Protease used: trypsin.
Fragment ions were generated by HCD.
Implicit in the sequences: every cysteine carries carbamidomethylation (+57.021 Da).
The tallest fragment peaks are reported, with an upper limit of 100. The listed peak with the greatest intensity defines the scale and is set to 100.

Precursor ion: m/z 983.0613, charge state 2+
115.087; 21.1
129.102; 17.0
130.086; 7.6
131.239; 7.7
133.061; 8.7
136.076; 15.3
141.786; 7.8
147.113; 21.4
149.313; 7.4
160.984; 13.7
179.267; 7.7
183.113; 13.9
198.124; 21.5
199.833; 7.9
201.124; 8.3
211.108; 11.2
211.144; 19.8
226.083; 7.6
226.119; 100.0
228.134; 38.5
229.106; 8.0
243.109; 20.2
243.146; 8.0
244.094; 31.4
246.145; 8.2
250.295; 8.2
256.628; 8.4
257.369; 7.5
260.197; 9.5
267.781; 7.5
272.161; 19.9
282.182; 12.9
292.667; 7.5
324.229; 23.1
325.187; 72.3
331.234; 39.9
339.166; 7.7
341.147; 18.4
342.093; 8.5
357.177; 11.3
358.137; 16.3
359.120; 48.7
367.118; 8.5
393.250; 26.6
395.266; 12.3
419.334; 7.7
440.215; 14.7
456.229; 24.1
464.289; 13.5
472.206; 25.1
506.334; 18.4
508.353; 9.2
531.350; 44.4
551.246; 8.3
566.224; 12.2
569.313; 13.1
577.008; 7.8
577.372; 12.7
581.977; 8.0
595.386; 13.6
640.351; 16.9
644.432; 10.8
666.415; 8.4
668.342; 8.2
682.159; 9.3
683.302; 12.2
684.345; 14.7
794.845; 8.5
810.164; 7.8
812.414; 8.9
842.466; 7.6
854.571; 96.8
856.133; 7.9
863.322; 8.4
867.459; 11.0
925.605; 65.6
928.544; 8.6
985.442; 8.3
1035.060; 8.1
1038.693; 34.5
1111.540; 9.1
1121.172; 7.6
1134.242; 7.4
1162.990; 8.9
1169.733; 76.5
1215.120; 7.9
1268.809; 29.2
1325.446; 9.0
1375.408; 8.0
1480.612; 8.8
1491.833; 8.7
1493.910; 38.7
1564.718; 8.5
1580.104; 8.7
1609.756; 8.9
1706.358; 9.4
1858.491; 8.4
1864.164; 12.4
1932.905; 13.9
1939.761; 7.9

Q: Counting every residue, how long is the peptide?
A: 18 amino acid residues.

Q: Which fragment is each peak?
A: 147.11 is y_1, 260.20 is y_2, 331.23 is y_3, 531.35 is y_5, 644.43 is y_6, 854.57 is y_8, 925.61 is y_9, 1038.69 is y_10, 1169.73 is y_11, 1268.81 is y_12, 1493.91 is y_14, 228.13 is b_2, 357.18 is b_3, 472.21 is b_4, 1111.54 is b_10, 129.10 is y_1-H2O, 130.09 is y_1-NH3, 211.11 is b_2-NH3, 339.17 is b_3-H2O, 551.25 is b_5-H2O, 272.16 is SIA internal, 282.18 is LAP internal, 324.23 is PLI internal, 325.19 is PQV internal, 341.15 is DPQ internal, 359.12 is NQ(+0.98)D internal, 395.27 is LAPL internal, 440.22 is DPQV internal, 456.23 is PQVM internal, 569.31 is PQVML internal, 595.39 is PLISIA internal, 640.35 is PQVMLA internal

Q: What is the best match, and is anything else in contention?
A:
1. INQ(+0.98)DPQVMLAPLISIALK (confidence 98%)